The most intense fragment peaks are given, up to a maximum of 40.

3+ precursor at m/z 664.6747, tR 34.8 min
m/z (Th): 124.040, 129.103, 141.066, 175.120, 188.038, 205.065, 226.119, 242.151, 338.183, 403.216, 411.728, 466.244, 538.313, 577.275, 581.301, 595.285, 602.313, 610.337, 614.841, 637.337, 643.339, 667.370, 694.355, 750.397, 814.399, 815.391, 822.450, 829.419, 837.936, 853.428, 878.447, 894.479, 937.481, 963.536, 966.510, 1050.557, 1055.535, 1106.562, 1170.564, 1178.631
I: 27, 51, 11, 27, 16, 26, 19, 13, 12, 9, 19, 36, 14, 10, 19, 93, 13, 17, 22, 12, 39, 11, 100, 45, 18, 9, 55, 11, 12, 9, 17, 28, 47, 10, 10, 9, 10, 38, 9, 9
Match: GM(+15.99)LQRPDQLDKVEQYR
Probability: 99%
Mass error: +6.4 ppm; Explained intensity: 78%; Bonds covered: 12 of 15; Protein: Exocyst complex component 3 (EXOC3, O60645); Residues: 18-33; Taxon: Homo sapiens; Order not fixed by the main ion series: G1-M2, Q4-R5, P6-D7
Labelled peaks:
mz,ion
141.066,b2-CH4SO
175.120,y1
205.065,b2
242.151,int LQ
338.183,y2
403.216,y6-NH3^2+
411.728,y6^2+
466.244,y3
538.313,b5-CH4SO
577.275,y4-H2O
581.301,y9-NH3^2+
595.285,y4
602.313,b5
643.339,parent-CH4SO^3+
694.355,y5
750.397,b7-CH4SO
814.399,b7
822.450,y6
829.419,y13-NH3^2+
837.936,y13^2+
878.447,b8-CH4SO
894.479,y14^2+
937.481,y7
1050.557,y8
1055.535,b9
1106.562,b10-CH4SO
1170.564,b10
1178.631,y9

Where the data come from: Species of origin: Homo sapiens. Fragmentation type: HCD.